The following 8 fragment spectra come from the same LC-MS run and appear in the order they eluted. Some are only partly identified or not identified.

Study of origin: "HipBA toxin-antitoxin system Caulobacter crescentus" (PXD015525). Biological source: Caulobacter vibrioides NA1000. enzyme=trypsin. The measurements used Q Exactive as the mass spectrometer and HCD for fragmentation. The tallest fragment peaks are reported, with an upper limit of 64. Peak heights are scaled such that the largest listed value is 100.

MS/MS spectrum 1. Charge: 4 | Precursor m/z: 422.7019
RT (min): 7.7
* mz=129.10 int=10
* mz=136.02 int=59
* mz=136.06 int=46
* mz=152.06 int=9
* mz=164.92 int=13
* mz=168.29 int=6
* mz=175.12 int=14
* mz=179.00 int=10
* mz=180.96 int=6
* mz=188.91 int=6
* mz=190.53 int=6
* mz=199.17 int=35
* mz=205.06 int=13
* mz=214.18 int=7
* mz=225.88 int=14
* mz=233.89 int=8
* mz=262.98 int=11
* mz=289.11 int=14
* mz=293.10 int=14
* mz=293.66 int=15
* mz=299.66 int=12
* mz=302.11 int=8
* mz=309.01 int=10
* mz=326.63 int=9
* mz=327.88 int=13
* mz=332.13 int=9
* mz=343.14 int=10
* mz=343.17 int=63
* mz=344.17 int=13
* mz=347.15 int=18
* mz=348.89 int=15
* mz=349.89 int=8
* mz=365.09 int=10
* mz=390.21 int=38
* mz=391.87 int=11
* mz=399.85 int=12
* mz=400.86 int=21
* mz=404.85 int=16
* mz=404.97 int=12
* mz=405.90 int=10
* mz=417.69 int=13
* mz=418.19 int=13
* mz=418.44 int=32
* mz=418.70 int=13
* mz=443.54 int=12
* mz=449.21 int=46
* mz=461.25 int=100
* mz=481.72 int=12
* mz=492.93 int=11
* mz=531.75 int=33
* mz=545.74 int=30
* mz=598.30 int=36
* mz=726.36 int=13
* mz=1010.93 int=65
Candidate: DQM(+15.99)ARCLQQHANTR
Probability correct: 75%
Not ruled out: other, probability 25%
Fragment assignments:
y1 175.12
y5(2+) 299.66
y3 390.21
b7(2+) 417.69
precursor-H2O(4+) 418.19
precursor-NH3(4+) 418.44
precursor-NH3(4+) iso1 418.70
y4 461.25
b8(2+) 481.72
b9(2+) 545.74
y5 598.30
y6 726.36

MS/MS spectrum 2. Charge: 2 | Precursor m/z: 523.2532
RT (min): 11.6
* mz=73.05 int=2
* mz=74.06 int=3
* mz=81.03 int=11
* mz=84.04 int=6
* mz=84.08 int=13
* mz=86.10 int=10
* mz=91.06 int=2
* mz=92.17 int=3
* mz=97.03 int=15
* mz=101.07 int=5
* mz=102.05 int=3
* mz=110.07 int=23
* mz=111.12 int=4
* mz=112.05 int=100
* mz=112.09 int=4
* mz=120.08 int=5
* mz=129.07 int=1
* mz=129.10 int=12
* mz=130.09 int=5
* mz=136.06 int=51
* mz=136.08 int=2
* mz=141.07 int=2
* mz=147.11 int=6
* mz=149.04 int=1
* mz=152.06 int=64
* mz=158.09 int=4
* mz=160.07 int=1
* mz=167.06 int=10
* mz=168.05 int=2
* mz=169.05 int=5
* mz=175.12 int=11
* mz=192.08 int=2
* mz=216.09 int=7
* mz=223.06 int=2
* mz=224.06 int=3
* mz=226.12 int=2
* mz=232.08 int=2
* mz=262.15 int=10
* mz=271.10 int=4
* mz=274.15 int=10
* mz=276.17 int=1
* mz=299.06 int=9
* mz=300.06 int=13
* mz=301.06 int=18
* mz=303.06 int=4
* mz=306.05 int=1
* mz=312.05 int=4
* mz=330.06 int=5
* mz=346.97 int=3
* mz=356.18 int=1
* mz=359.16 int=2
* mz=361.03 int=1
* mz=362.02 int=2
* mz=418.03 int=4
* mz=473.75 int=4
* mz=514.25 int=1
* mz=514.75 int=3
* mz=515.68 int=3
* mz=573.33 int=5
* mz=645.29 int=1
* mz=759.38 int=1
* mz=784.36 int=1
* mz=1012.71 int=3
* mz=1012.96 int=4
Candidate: (+27.99)-GGQLDRESR
Probability correct: 35%
Not ruled out: other, probability 65%
Fragment assignments:
Imm-E-H2O 84.04
Imm-L/I 86.10
Imm-Q 101.07
Imm-E 102.05
Imm-R-NH3 112.09
y1-NH3 158.09
y1 175.12
y2 262.15
b3 271.10
y4(2+) 274.15
precursor-H2O(2+) 514.25
y5-NH3 645.29
b7 784.36

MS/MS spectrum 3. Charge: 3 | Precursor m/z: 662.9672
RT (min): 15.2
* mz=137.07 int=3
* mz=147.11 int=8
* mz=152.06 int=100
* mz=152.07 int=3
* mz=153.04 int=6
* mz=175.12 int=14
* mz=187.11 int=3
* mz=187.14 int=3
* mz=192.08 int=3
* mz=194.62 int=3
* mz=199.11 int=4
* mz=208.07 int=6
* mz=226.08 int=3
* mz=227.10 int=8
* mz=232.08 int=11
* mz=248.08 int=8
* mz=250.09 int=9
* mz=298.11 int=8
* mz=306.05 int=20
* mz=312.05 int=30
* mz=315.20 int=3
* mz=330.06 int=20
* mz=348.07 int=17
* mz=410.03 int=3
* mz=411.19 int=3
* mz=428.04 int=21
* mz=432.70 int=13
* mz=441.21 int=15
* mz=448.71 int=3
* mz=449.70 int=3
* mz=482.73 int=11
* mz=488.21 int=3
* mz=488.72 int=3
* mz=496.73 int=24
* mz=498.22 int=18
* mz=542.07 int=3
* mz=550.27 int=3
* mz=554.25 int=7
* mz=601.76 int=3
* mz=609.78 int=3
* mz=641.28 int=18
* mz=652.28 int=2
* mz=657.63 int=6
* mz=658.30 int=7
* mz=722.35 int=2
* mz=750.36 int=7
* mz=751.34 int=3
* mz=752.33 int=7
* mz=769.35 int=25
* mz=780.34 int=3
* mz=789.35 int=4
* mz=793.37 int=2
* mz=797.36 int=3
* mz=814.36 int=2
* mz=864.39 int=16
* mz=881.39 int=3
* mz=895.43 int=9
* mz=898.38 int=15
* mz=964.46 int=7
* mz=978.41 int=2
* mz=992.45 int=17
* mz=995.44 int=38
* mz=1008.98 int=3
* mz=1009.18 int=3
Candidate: (+27.99)-DLHRAENQPEQSYSER
Probability correct: 85%
Not ruled out: other, probability 15%
Fragment assignments:
y1 175.12
b7(2+) 432.70
y7(2+) 449.70
b8-NH3(2+) 488.21
b8-NH3(2+) iso1 488.72
b8(2+) 496.73
y8(2+) 498.22
b4 550.27
y4 554.25
b10(2+) 609.78
y5 641.28
a6 722.35
b6 750.36
y6-H2O 751.34
y6-NH3 752.33
y6 769.35
y13(2+) 797.36
b7 864.39
y7 898.38
a8 964.46
y8-NH3 978.41
b8 992.45
y8 995.44

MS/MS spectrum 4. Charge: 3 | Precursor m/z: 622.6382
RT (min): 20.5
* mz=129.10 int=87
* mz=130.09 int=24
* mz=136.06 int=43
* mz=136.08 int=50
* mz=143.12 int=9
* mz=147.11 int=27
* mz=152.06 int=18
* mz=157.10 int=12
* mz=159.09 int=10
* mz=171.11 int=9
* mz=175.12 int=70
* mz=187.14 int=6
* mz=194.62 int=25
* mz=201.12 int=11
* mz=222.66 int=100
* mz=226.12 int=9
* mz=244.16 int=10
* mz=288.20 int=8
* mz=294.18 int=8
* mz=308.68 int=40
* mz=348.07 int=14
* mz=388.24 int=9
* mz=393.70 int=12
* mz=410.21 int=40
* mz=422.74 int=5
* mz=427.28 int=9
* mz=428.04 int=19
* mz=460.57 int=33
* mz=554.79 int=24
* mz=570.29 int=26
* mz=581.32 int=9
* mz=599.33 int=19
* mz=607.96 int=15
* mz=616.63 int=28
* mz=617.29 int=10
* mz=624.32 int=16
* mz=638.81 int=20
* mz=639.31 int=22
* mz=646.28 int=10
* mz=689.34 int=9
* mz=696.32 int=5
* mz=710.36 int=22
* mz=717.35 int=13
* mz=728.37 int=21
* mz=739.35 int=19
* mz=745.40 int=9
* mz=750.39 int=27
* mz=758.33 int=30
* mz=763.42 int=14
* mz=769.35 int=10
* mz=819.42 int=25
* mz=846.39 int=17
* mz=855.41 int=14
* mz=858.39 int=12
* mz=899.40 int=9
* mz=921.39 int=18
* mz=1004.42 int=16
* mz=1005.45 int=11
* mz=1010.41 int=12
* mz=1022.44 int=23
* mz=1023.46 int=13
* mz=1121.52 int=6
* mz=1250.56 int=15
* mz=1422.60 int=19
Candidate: ET(+27.99)IDRDYTVEGDLRR
Probability correct: 15%
Not ruled out: (+27.99)-ETIDRDYTVEGDLRR, probability 10%; other, probability 75%
Too few site-determining ions to place the modification firmly.
Fragment assignments under the best match:
Imm-Y 136.08
y1 175.12
internal TV 201.12
y3(2+) 222.66
y5(2+) 308.68
y7(2+) 422.74
y3-NH3 427.28
y9(2+) 554.79
y5-NH3 599.33
precursor-H2O(3+) 616.63
y6-NH3 728.37
y12-NH3(2+) 739.35
y6 745.40
b6 758.33
b14(2+) 846.39
b7 921.39
b8-H2O 1004.42
b8 1022.44
b9 1121.52
b10 1250.56
b12 1422.60

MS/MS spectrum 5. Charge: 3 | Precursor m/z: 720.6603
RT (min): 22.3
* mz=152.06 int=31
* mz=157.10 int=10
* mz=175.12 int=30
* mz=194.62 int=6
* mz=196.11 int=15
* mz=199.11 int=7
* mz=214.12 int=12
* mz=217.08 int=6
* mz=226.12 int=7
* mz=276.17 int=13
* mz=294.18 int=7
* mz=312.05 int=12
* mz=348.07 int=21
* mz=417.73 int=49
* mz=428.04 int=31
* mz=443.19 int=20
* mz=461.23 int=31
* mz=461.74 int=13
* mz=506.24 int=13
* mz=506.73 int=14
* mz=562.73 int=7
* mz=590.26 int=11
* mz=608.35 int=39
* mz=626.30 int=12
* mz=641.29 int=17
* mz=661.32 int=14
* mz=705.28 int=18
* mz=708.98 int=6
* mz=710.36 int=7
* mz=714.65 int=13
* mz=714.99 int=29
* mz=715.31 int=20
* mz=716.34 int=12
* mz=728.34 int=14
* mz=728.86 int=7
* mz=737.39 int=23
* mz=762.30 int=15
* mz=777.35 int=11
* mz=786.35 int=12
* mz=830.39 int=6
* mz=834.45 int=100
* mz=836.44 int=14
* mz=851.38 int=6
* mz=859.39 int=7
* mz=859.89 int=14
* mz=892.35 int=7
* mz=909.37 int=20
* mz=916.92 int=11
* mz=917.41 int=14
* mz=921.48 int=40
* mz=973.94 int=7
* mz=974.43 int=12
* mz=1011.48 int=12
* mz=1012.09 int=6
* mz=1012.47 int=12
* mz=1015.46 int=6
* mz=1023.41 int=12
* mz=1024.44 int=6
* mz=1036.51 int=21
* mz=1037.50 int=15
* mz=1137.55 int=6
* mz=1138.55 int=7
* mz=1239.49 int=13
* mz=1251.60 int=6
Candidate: (+27.99)-GKNDFDGFNTDSPEFGRTK
Probability correct: 90%
Fragment assignments:
b2-H2O 196.11
b2 214.12
internal TD 217.08
y7(2+) 417.73
b4 443.19
b10(2+) 562.73
b5 590.26
y5 608.35
y11(2+) 626.30
b6 705.28
precursor-H2O(3+) 714.65
precursor-NH3(3+) 714.99
y13(2+) 728.34
y6 737.39
b7 762.30
y14-NH3(2+) 777.35
y7 834.45
y15(2+) 859.39
y15(2+) iso1 859.89
b8-NH3 892.35
b8 909.37
y16(2+) 916.92
y16(2+) iso1 917.41
y8 921.48
b9 1023.41
y9 1036.51
y10 1137.55
y10 iso1 1138.55
b11 1239.49
y11 1251.60

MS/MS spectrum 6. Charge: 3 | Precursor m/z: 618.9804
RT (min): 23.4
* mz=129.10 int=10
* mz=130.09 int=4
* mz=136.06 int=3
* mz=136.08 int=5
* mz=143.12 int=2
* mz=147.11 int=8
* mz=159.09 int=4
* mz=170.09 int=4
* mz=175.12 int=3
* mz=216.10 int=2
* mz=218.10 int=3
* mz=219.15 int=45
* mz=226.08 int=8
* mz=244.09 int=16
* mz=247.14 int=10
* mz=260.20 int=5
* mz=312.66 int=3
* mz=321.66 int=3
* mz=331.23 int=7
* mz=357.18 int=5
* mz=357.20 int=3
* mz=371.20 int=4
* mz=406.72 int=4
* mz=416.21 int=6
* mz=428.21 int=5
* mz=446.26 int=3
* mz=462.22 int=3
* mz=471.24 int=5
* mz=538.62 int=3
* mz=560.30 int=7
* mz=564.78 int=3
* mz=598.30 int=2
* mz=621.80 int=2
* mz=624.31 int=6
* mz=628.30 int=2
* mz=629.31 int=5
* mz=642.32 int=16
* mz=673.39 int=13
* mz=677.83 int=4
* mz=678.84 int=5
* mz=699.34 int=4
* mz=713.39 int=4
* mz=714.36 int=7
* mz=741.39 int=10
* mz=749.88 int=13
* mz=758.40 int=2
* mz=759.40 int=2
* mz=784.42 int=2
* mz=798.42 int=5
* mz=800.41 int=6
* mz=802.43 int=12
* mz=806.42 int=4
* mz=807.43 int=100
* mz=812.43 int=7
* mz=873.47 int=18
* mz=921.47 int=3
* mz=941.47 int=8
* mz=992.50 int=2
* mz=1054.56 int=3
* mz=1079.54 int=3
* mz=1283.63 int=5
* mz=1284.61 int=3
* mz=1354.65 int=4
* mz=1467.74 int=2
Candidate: (+27.99)-GSALAAVEGRDPQIGEEK
Probability correct: 80%
Not ruled out: other, probability 20%
Fragment assignments:
y1-H2O 129.10
y1-NH3 130.09
y1 147.11
a3 216.10
b3-H2O 226.08
b3 244.09
b4 357.18
b5 428.21
y4 462.22
y10(2+) 564.78
y11(2+) 629.31
y12(2+) 678.84
y13(2+) 714.36
y14(2+) 749.88
y7 800.41
y15(2+) 806.42

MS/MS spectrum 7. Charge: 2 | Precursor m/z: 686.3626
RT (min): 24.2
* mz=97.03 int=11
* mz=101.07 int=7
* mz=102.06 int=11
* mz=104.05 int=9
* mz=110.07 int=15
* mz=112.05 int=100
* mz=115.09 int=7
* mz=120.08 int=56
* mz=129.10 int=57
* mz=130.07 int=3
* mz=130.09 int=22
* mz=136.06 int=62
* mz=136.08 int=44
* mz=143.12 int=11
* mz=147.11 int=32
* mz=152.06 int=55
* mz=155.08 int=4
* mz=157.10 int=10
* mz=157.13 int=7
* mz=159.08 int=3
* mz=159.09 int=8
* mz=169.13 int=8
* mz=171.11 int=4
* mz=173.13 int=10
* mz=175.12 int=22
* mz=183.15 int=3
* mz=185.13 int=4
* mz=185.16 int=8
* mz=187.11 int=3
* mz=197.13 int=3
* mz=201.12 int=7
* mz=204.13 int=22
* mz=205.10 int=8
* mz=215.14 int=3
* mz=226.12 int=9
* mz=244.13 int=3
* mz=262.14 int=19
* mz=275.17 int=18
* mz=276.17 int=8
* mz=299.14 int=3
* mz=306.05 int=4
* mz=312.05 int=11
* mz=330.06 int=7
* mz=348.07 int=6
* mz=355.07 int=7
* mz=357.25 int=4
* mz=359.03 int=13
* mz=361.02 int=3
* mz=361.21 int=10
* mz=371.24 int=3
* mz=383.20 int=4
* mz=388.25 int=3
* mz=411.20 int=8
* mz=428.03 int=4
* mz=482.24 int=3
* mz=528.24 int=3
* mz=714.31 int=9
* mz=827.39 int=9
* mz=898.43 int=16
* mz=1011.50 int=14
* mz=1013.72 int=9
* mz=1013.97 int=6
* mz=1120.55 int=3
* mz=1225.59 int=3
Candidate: (+27.99)-RLDDADLAIVDK
Probability correct: 60%
Not ruled out: other, probability 40%
Fragment assignments:
y1-H2O 129.10
y1-NH3 130.09
y1 147.11
y2-H2O 244.13
y2 262.14
y3 361.21
b4 528.24
b6 714.31
b7 827.39
b8 898.43
b9 1011.50

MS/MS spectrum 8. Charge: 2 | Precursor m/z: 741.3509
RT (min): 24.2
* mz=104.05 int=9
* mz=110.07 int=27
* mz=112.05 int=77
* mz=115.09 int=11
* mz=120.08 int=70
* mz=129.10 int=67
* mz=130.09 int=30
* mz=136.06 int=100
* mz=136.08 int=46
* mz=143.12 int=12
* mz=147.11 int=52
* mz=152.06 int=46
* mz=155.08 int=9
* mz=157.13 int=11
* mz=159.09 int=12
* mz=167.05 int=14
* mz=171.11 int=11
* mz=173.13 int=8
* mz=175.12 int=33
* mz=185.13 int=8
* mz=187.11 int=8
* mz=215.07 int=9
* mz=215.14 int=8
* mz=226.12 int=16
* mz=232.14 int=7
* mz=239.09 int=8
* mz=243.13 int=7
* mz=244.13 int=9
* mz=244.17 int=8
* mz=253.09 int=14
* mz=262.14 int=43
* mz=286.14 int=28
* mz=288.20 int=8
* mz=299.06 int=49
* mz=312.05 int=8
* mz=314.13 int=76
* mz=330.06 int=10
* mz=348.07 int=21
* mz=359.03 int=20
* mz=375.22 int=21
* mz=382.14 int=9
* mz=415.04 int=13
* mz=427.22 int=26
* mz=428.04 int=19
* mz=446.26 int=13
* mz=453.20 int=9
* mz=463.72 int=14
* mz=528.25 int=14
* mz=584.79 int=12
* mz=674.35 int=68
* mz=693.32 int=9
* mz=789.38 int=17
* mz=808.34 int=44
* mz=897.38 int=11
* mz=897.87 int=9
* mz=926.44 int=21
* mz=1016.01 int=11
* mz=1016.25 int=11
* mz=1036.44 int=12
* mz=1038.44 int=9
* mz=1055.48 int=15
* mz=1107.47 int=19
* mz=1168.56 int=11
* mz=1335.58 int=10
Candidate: (+27.99)-GEVLEHDPMALDK
Probability correct: 85%
Not ruled out: other, probability 15%
Fragment assignments:
Imm-M 104.05
Imm-H 110.07
y1-H2O 129.10
y1-NH3 130.09
y1 147.11
internal AL-CO 157.13
internal AL 185.13
b2 215.07
internal LE-CO 215.14
internal LE 243.13
y2-H2O 244.13
internal HD 253.09
y2 262.14
a3 286.14
b3 314.13
y3 375.22
internal EHD 382.14
b4 427.22
y4 446.26
b8(2+) 453.20
y8(2+) 463.72
y9(2+) 528.25
y10(2+) 584.79
y6 674.35
b6 693.32
y7 789.38
b7 808.34
y8 926.44
b9 1036.44
y9 1055.48
b10 1107.47
y10 1168.56
b12 1335.58